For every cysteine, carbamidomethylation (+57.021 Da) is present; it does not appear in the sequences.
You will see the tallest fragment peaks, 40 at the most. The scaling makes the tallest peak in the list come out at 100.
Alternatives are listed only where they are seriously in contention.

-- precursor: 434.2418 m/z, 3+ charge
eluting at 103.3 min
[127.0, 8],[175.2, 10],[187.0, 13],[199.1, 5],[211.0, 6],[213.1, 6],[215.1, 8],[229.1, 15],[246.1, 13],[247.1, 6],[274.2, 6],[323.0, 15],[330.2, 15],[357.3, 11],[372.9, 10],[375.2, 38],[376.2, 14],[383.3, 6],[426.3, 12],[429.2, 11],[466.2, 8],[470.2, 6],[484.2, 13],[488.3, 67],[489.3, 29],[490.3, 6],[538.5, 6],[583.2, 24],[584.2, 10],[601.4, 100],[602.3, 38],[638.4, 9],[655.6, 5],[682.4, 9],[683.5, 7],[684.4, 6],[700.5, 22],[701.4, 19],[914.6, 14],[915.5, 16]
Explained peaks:
ion	m/z
y1	175.2
y2 or a3	246.1
b3	274.2
y3	375.2
y3 isotope	376.2
b5-H2O	484.2
y4	488.3
y4 isotope	489.3
y5	601.4
y5 isotope	602.3
b7-H2O	682.4
y6	700.5
y8	914.6
Plausible peptides:
1. GDTLDVVLLEAR 0.99
Stretches of unproven order: G1-T3, D5-V6, E10-A11

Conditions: Sample from Homo sapiens. The sample: strain: HEK293 Flp-In T-REx; material: centrosome-nucleus complexes; extract: streptavidin pull-down (BioID). Proteins were proteolysed with trypsin. Fragmentation by CID; spectra measured on Orbitrap Fusion. Fragment tolerance: 0.5 m/z.